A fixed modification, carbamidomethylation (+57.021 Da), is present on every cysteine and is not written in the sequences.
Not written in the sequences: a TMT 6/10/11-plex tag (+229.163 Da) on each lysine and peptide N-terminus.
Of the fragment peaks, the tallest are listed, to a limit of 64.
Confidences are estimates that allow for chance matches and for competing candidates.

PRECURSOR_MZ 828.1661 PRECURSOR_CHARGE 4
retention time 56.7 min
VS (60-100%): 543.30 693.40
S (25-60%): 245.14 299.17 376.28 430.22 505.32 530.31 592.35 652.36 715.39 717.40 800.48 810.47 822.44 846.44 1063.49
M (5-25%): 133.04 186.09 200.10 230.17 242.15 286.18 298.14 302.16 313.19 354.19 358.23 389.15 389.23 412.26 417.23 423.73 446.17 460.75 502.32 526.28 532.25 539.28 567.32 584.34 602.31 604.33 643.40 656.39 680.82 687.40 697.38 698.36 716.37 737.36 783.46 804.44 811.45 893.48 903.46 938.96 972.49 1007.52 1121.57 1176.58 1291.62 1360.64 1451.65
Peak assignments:
m/z 376.28: y1
m/z 505.32: y2
m/z 592.35: y3
m/z 693.40: y4
m/z 822.44: y5
m/z 893.48: y6
m/z 1007.52: y7
m/z 1121.57: y8
m/z 717.40: b5
m/z 846.44: b6
m/z 903.46: b7
m/z 1063.49: b8
m/z 1176.58: b9
m/z 1291.62: b10
m/z 804.44: y5-H2O
m/z 313.19: int(LQA)
m/z 389.15: int(CLD)
m/z 446.17: int(GCLD)
m/z 133.04: Imm-C(cam)
m/z 230.17: intact tag
Sequences that fit:
* TEGSLEGCLDCLLQALAQNNAETSEK, probability 0.99
Matched intensity: 36%; Protein: Rap1 GTPase-GDP dissociation stimulator 1 (Rap1gds1, A0A0G2K1D2); Residues: 19-44; Neutral mass: 3308.635 Da

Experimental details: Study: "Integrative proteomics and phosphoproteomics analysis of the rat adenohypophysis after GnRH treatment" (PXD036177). The origin of the sample is Rattus norvegicus. Sample conditions: material: adenohypophysis; multiplexed conditions: negative control and GnRH (gonadorelin) treated. Digest: trypsin. Recorded with HCD fragmentation (instrument: Q Exactive HF).